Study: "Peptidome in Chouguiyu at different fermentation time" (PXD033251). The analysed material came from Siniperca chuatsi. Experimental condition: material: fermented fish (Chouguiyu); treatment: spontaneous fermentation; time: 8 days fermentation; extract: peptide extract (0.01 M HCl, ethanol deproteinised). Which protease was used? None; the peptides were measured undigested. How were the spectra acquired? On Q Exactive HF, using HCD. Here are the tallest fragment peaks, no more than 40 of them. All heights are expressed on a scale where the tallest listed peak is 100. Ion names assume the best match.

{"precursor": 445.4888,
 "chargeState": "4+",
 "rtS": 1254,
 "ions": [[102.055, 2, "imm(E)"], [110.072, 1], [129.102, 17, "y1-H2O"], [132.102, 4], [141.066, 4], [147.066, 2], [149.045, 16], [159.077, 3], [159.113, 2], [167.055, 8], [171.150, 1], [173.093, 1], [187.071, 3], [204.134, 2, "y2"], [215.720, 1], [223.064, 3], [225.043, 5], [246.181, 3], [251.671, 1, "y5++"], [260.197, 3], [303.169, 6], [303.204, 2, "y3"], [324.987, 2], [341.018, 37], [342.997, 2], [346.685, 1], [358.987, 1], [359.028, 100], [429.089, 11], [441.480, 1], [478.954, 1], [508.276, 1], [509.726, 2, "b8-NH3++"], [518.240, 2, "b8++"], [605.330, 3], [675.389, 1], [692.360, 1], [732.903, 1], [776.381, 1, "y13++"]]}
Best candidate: KVDEERYDLEAKVGK [good, 90%]
Modifications: none | Calculated mass: 1777.9210 Da | Mass error: +2.8 ppm | Share of listed intensity explained: 11% | Measured neutral mass: 1777.926 Da | Order not shown by the fragments: K1-V2, D3-D8, L9-E10, A11-K12, G14-K15